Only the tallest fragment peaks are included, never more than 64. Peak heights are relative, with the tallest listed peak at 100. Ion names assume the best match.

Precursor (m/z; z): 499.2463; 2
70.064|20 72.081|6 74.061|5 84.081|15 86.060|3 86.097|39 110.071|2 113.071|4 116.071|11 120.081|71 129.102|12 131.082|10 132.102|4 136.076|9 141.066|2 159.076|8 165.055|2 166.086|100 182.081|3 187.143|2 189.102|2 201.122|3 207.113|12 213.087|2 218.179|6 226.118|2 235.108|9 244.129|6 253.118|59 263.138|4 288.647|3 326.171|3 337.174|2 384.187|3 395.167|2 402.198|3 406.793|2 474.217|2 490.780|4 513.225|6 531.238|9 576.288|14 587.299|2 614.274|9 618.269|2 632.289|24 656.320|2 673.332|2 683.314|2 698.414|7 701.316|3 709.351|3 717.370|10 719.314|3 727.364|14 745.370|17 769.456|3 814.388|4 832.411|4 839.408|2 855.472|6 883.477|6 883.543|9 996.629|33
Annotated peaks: {"166.086": "y1 +F", "253.118": "y2 +S", "839.408": "y7", "159.076": "b2 +GT", "402.198": "b4 +DK", "531.238": "b5 +E", "632.289": "b6 +T", "745.370": "b7 +L", "832.411": "b8 +S", "235.108": "y2-H2O", "141.066": "b2-H2O", "384.187": "b4-H2O", "513.225": "b5-H2O", "614.274": "b6-H2O", "727.364": "b7-H2O", "814.388": "b8-H2O", "131.082": "a2", "201.122": "int. LS", "244.129": "int. DK", "474.217": "int. TDKE", "74.061": "immonium T", "84.081": "immonium K-NH3", "86.097": "immonium L/I", "120.081": "immonium F"}
Rank 1: GTDKETLSF
Est. probability: 0.99
Could also be: none in contention
PTMs: none
Precursor error: +1.7 ppm
Matched intensity: 65%
Bonds covered: 6 of 8
Species: Homo sapiens
Precursor neutral mass: 996.478 Da
Residues the ladder does not order: G1-T2, D3-K4

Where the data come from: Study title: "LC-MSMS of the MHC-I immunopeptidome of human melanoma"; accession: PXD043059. This one is from Homo sapiens. Recorded for this sample: extract: MHC class I immunoprecipitated peptides. The peptides under study were measured in the absence of a protease digestion step. Instrument used: orbitrap.